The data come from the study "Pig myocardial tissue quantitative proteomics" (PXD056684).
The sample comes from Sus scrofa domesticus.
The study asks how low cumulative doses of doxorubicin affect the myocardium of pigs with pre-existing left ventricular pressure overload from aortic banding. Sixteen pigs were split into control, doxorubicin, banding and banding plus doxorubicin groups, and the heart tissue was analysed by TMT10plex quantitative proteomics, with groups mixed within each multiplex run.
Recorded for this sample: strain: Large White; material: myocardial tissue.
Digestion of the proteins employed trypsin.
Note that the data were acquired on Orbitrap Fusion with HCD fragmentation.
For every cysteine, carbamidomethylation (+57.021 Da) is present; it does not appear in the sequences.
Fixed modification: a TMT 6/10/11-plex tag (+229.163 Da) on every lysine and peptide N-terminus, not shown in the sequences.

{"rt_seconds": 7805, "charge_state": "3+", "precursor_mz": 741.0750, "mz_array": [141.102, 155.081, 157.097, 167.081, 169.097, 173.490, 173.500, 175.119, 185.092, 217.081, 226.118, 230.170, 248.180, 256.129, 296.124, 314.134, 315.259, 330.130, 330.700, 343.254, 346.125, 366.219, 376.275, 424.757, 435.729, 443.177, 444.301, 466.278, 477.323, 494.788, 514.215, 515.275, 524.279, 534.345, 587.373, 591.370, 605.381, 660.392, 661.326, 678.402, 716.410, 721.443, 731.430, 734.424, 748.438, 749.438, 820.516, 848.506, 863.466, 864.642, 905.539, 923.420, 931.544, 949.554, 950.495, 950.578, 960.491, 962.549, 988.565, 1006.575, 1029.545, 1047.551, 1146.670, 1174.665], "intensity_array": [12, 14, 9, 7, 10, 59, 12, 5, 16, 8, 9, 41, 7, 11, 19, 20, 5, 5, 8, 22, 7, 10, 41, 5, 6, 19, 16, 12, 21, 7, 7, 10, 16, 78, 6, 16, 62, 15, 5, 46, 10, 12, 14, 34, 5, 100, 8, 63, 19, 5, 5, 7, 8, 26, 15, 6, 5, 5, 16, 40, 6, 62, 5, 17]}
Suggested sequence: LTFSAVTGPAPSEEAGTK (prob. 99%)
PTMs: only the fixed ones
Explained intensity: 85%
Bond coverage: 16 of 17
Source protein: Protein-glutamine gamma-glutamyltransferase 2 (TGM2, A0A0B8RZZ6)
Position in protein: 57-74
Order not fixed by the main ion series: P9-A10
Annotated peaks:
141.102	internal PA-CO
155.081	internal GP
157.097	internal PS-CO
167.081	internal PS-H2O
169.097	internal PA
185.092	internal PS
217.081	internal SE
226.118	internal GPA
230.170	tag ion
256.129	internal TGP
296.124	internal PSE-H2O
314.134	internal PSE
315.259	a1
330.130	internal EEA
343.254	b1
346.125	internal SEE
376.275	y1
443.177	internal PSEE
444.301	b2
477.323	y2
514.215	internal PSEEA
515.275	y8-H2O^2
524.279	y8^2
534.345	y3
587.373	y4-H2O
591.370	b3
605.381	y4
660.392	b4-H2O
678.402	b4
716.410	y5-H2O
721.443	a5
731.430	b5-H2O
734.424	y5
749.438	b5
820.516	a6
848.506	b6
863.466	y6
931.544	b7-H2O
949.554	b7
950.495	y7
988.565	b8-H2O
1006.575	b8
1029.545	y8-H2O
1047.551	y8
1146.670	a10
1174.665	b10